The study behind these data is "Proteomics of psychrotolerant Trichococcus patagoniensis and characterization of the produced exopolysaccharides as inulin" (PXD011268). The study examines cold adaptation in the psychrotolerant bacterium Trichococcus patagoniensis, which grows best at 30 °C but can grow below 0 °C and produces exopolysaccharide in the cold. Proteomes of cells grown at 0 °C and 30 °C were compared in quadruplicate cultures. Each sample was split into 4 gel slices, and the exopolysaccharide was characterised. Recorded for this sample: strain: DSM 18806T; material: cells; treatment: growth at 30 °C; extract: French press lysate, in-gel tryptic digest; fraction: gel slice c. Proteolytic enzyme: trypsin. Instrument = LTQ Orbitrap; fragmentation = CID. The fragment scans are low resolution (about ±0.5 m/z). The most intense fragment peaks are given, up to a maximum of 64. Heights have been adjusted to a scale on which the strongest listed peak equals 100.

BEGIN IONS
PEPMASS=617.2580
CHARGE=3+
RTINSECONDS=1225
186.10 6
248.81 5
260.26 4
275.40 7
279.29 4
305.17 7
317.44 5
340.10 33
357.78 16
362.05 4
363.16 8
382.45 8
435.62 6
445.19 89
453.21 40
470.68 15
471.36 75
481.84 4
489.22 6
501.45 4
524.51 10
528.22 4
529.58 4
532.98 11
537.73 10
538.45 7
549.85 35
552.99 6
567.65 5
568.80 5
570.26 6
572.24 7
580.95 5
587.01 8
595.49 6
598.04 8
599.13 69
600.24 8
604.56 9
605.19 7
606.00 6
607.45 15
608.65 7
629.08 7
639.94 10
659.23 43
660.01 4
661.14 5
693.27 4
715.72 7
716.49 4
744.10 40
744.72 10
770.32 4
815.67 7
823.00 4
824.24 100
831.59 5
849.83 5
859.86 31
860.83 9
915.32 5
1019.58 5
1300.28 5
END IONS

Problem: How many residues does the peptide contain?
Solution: Residues: 16.

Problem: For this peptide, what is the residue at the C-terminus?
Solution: Lysine (K)

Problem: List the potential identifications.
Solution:
#1 MAC[Carbamidomethyl]GIGAC[Carbamidomethyl]YGC[Carbamidomethyl]VC[Carbamidomethyl]DKK: 0.99

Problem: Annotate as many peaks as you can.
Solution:
824.24 → y14^2+
659.23 → y11^2+
744.10 → y13^2+
549.85 → y4 or y14^3+
859.86 → y15^2+
532.98 → b5
715.72 → y12^2+
1300.28 → b12
661.14 → b7